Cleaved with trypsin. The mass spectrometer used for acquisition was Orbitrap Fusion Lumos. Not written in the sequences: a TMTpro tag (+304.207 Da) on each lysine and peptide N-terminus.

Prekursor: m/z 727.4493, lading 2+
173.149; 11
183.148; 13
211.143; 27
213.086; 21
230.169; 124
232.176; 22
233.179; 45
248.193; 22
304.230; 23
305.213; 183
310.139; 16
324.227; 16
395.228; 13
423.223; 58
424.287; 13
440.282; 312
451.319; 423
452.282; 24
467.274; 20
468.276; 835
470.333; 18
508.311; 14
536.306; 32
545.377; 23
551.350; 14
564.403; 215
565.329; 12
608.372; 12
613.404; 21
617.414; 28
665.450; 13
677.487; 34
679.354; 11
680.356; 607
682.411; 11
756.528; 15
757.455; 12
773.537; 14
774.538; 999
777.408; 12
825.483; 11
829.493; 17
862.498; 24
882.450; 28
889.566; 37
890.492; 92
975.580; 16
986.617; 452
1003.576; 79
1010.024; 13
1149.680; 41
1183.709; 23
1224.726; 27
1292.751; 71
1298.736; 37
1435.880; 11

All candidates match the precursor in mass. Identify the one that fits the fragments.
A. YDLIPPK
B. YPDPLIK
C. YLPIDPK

Choice B, YPDPLIK. b and y ions matched: 4 for A, 12 for B and 4 for C.

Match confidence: 99%
Annotation: internal PL-CO at 183.148; internal PL at 211.143; internal PD at 213.086; cleaved tag at 305.213; internal PDP at 310.139; internal PLI at 324.227; internal PDPL at 423.223; a1 at 440.282; y1 at 451.319; b1 at 468.276; internal PDPLI at 536.306; y2 at 564.403; b2 at 565.329; y3 at 677.487; b3 at 680.356; y4-H2O at 756.528; y4 at 774.538; b4 at 777.408; a5 at 862.498; y5 at 889.566; b5 at 890.492; a6 at 975.580; y6 at 986.617; b6 at 1003.576